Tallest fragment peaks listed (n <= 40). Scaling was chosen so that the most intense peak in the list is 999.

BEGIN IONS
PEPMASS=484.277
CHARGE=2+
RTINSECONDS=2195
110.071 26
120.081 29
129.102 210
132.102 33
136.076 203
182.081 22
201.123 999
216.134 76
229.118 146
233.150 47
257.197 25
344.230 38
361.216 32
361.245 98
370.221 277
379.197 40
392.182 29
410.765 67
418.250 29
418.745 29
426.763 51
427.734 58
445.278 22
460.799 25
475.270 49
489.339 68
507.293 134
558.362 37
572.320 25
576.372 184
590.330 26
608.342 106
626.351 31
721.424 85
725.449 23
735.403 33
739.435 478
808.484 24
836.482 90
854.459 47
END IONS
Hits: {"DIYSKKTL": "99%"}
Modifications: none
Calculated monoisotopic mass: 966.5386 Da
Share of listed intensity explained: 79%
Backbone bonds with an ion: 7 of 7
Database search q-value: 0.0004
Species: Homo sapiens
Neutral mass: 966.539 Da
Order taken from the database: none
Fragment matches: y1 132.102, immonium Y 136.076, a2 201.123, internal SK 216.134, b2 229.118, y2 233.150, internal KK 257.197, internal SKK 344.230, y6-18^2+ 361.216, y3 361.245, y6^2+ 370.221, internal YSK 379.197, b3 392.182, y7-17^2+ 418.250, y7^2+ 426.763, internal SKKT 445.278, p-18^2+ 475.270, y4 489.339, internal YSKK 507.293, y5-18 558.362, y5 576.372, y6-18 721.424, b6 735.403, y6 739.435

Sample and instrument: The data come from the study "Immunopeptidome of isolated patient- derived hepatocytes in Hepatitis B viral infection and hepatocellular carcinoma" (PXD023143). The sample analysed here came from Homo sapiens. The sample: extract: HLA-I bound peptides (immunoprecipitation). Which protease was used? None; the peptides were measured undigested. The instrument was Orbitrap Fusion Lumos, and the fragmentation method was HCD.